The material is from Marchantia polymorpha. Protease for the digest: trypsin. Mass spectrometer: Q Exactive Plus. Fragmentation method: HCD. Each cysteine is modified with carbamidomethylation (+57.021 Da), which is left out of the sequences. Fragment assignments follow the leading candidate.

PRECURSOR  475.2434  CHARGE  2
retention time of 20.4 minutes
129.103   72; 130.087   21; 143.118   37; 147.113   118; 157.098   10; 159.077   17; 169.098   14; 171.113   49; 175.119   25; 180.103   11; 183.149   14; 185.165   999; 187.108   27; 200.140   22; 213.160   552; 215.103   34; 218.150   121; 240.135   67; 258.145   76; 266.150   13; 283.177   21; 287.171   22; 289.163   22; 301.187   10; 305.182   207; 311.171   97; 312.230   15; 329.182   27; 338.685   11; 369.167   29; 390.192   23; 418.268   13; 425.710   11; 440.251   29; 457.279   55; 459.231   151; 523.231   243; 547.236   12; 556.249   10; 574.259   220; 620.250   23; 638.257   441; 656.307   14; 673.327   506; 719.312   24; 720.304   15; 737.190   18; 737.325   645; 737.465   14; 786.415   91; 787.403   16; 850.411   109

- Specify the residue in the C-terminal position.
  Arginine, i.e. R.

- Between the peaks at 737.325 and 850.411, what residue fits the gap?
  Difference 113.086, in line with leucine or isoleucine (L/I) (residue mass 113.084).

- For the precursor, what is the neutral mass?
  948.472 Da. Working: subtract the proton mass 1.00728 from the m/z, then multiply by 2.

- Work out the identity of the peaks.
  175.119 -> y(1), 289.163 -> y(2), 523.231 -> y(4), 638.257 -> y(5), 737.325 -> y(6), 369.167 -> y(6)^2, 850.411 -> y(7), 425.710 -> y(7)^2, 213.160 -> b(2), 312.230 -> b(3), 459.231 -> y(4)-64, 574.259 -> y(5)-64, 620.250 -> y(5)-18, 673.327 -> y(6)-64, 719.312 -> y(6)-18, 720.304 -> y(6)-17, 786.415 -> y(7)-64, 185.165 -> a(2), 187.108 -> VD-28 internal, 215.103 -> VD internal

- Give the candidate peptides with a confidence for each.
  1) VLVDSM(+15.99)NR, probability 0.99

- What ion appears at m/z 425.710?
  The peak at m/z 425.710 is assigned to y(7)^2, which represents the last 7 residues (LVDSMNR), charge 2+.

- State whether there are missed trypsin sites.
  No site was missed.

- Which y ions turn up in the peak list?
  y1, y2, y4, y5, y6 and y7.

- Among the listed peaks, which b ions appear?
  b2 and b3.